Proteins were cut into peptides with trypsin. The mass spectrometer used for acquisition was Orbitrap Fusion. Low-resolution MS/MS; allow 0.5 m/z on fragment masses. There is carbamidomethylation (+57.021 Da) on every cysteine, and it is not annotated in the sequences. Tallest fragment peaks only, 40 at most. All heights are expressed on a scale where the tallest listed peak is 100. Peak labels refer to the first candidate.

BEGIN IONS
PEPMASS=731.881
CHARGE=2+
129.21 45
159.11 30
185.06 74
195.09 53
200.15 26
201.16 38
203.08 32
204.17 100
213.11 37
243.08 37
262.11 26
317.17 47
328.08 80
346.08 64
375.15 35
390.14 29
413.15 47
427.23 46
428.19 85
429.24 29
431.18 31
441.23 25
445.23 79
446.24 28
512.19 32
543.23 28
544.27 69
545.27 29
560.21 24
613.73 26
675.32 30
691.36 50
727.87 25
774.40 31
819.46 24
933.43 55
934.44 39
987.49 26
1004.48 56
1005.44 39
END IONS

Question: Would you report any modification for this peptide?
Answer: No, none.

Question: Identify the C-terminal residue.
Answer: K, that is, lysine.

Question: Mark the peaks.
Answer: 204.17 y2; 317.17 y3; 445.23 y4; 544.27 y5; 691.36 y6; 819.46 y7; 933.43 y8; 1004.48 y9; 346.08 b3; 427.23 y4-H2O; 987.49 y9-NH3; 213.11 b2-H2O; 328.08 b3-H2O; 441.23 b4-H2O; 512.19 b5-H2O; 203.08 a2; 431.18 a4; 446.24 y4 isotope; 545.27 y5 isotope; 934.44 y8 isotope; 1005.44 y9 isotope

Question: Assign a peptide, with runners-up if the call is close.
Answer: ETDLANQFVQIGK
Match probability: 0.99

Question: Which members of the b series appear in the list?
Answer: b3.

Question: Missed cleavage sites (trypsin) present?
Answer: It has none.

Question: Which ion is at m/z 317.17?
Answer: m/z: 317.17 | Ion: y3 | Description: the last 3 residues (IGK), charge 1+

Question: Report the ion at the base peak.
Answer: The peak at m/z 204.17 is the ion y2, which here means the last 2 residues (GK), charge 1+.